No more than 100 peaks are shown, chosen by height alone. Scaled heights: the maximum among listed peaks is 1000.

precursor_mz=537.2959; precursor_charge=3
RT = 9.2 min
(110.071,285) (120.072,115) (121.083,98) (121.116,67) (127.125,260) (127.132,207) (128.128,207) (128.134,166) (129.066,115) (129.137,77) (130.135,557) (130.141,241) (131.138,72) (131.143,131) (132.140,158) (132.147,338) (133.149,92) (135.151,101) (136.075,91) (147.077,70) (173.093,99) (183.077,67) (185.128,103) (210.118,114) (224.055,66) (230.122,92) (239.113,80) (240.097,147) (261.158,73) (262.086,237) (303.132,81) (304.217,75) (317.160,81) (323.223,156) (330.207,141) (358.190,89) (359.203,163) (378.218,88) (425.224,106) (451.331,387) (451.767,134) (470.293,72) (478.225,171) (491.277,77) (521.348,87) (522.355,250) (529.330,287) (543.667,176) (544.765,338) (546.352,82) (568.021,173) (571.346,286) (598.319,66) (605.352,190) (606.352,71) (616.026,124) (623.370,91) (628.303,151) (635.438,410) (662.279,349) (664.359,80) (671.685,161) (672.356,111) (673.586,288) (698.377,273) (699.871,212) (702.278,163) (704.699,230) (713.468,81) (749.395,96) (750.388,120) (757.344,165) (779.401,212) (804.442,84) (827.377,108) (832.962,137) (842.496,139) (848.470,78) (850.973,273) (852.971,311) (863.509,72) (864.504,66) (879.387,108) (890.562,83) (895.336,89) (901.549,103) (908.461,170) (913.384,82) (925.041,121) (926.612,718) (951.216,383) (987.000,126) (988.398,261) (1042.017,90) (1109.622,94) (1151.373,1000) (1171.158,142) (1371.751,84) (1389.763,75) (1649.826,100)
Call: EQADFALEALAK(tmtpro)
Certainty: low
Other contenders: EQADFAIEALAK(tmtpro) (very low)
Mass alone cannot separate the I and L versions.
Measured neutral mass: 1608.866 Da
Ions assigned (first sequence): 127.125: reporter | 127.132: reporter | 128.128: reporter | 128.134: reporter | 129.137: reporter | 130.135: reporter | 130.141: reporter | 131.138: reporter | 131.143: reporter | 132.140: reporter | 132.147: reporter | 133.149: reporter | 135.151: reporter | 240.097: b2-18 | 522.355: y2 | 635.438: y3 | 662.279: b6 | 757.344: b7-18

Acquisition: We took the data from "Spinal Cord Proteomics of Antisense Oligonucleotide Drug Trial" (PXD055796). Sample species: Homo sapiens. Sample conditions: run type: fraction series; material: spinal cord tissue; extract: high-pH reversed-phase peptide fraction; fraction: 55. The digesting enzyme was trypsin. The instrument was Orbitrap Astral, and the fragmentation method was HCD.